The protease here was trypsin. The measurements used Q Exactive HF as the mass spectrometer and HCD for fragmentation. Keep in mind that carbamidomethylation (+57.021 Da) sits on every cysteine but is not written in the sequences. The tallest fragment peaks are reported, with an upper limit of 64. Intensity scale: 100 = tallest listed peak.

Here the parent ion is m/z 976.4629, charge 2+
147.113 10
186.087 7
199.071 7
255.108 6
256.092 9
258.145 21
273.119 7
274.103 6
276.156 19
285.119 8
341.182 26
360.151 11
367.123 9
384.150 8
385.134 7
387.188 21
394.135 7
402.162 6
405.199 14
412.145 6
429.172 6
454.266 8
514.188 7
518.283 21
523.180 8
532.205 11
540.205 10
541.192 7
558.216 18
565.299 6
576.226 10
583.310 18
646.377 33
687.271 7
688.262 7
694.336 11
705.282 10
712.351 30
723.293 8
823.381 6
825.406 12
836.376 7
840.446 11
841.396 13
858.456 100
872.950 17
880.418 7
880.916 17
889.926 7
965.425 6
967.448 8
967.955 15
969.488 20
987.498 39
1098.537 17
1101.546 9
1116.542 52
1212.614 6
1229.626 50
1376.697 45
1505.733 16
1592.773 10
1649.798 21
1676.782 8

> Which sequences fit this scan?
SSQGSEFLEEPDKLEEK
Certainty: 99%

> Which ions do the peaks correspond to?
mz,ion
147.113,y1
186.087,internal-QG
255.108,internal-SQG-18
256.092,internal-GSE-18
258.145,y2-18
273.119,internal-SQG
274.103,internal-GSE
276.156,y2
285.119,b3-18
341.182,internal-PDK
360.151,b4
387.188,y3-18
402.162,internal-QGSE
405.199,y3
429.172,b5-18
454.266,internal-PDKL
518.283,y4
558.216,b6-18
576.226,b6
583.310,internal-PDKLE
646.377,y5
705.282,b7-18
712.351,internal-PDKLEE
723.293,b7
825.406,y14^2+
836.376,b8
840.446,y7-18
858.456,y7
880.418,y15-18^2+
880.916,y15-17^2+
965.425,b9
967.448,prec-18^2+
967.955,prec-17^2+
969.488,y8-18
987.498,y8
1098.537,y9-18
1116.542,y9
1212.614,y10-17
1229.626,y10
1376.697,y11
1505.733,y12
1592.773,y13
1649.798,y14
1676.782,b15